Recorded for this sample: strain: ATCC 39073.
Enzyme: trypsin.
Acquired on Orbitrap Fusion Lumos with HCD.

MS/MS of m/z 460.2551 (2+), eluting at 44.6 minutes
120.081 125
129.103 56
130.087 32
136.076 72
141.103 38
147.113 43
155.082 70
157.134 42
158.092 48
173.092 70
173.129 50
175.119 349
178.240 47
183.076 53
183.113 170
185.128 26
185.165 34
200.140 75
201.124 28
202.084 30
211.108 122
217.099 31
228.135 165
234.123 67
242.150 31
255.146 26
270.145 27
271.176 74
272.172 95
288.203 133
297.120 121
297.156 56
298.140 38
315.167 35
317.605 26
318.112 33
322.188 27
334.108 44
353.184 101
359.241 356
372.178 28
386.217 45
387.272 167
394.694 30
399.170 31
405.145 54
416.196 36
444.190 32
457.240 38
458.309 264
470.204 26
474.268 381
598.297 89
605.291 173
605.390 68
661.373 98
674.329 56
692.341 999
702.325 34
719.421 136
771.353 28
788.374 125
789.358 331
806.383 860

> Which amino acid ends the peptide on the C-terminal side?
Arginine, symbol R.

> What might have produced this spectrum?
EANFAVLR
Probability correct: 99%

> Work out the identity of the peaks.
- y1, 175.119
- y2, 288.203
- y3, 387.272
- y4, 458.309
- y6, 719.421
- y1-NH3, 158.092
- y2-NH3, 271.176
- b2-H2O, 183.076
- b3-H2O, 297.120
- b4-H2O, 444.190
- a2, 173.092
- imm. F, 120.081

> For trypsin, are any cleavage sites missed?
None present.